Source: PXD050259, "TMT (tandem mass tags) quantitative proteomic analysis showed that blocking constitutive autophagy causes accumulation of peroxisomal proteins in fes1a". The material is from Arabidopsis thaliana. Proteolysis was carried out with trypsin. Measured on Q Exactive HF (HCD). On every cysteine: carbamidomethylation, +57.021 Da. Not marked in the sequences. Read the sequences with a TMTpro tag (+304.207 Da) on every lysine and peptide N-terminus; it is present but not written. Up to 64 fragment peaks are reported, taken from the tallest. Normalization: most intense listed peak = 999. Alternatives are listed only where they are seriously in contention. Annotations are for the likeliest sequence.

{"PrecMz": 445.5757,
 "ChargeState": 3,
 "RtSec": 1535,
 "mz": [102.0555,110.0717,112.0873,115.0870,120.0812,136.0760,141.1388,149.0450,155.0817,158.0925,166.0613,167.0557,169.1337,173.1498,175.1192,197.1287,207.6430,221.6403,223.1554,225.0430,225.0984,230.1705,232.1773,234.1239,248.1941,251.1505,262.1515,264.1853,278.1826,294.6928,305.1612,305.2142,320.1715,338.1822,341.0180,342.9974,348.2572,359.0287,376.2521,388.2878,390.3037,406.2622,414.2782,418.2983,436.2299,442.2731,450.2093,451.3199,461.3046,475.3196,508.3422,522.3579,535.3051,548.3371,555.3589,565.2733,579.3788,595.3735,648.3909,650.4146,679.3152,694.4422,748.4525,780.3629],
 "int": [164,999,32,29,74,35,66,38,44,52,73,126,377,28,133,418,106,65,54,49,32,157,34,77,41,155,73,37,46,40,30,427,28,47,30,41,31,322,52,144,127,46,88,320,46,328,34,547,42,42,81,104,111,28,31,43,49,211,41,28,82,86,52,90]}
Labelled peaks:
175.1192 y1+
436.2299 y3+
565.2733 y4+
679.3152 y5+
780.3629 y6+
418.2983 b1+
555.3589 b2+
278.1826 b2++
158.0925 y1-NH3+
305.1612 y2-NH3+
450.2093 y7-H2O++
390.3037 a1+
102.0555 immonium E
110.0717 immonium H
112.0873 immonium R-NH3
120.0812 immonium F
305.2142 intact tag
Suggested sequence: LHTNENFR
Chance of being right: 0.99
Next best: none
Modified residues: only the fixed ones; Molecular formula: C52[13C]7H92N16[15N]2O17; Error: -0.8 ppm; Matched intensity: 37%; Cleavages seen: 6 of 7; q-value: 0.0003